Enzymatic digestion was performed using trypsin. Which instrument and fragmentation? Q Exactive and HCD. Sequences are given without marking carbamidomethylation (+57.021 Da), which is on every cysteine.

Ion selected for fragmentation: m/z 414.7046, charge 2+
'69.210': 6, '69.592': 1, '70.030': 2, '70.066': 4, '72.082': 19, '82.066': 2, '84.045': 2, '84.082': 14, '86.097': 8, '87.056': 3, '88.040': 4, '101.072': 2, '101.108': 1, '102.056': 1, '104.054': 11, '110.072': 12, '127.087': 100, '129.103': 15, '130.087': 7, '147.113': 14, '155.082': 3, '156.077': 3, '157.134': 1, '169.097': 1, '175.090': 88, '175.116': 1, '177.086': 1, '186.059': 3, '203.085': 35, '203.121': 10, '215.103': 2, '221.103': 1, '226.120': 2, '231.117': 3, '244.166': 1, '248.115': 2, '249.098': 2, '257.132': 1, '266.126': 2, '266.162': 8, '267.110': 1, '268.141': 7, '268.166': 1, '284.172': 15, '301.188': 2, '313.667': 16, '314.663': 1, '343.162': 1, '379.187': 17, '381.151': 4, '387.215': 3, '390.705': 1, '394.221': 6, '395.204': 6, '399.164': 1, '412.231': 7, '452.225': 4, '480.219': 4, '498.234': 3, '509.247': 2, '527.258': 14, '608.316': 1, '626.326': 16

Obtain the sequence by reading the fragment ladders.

The precursor ion at m/z 414.7046 carries charge 2+, so its neutral mass is 827.395 Da.

y ladder, starting at 19.018 for water plus a proton, read from the C-terminus:
y1 147.113: +128.095 = K
y2 284.172: +137.059 = H
y3 412.231: +128.059 = Q
y4 527.258: +115.027 = D
y5 626.326: +99.068 = V
Subtracting the last y ion from MH+: 202.08 = possibly A + M, or D + S, or T + T

From these steps alone: <202.08>VDQHK.

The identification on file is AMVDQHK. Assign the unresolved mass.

202.08: AM, 202.078 by calculation
Whole peptide: calculated 827.396 Da, measured 827.395.

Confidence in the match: 99%
Identified fragments:
147.11 → y1+
284.17 → y2+
412.23 → y3+
527.26 → y4+
626.33 → y5+
313.67 → y5++
379.19 → y6++
203.09 → b2+
129.10 → y1-H2O+
130.09 → y1-NH3+
266.16 → y2-H2O+
394.22 → y3-H2O+
395.20 → y3-NH3+
509.25 → y4-H2O+
608.32 → y5-H2O+
175.09 → a2+
203.12 → internal-MV-CO
215.10 → internal-VD
231.12 → internal-MV
266.13 → internal-QH
343.16 → internal-VDQ
381.15 → internal-DQH
480.22 → internal-VDQH
72.08 → Imm-V
84.05 → Imm-Q-NH3
84.08 → Imm-K-NH3
88.04 → Imm-D
101.07 → Imm-Q
101.11 → Imm-K
104.05 → Imm-M
110.07 → Imm-H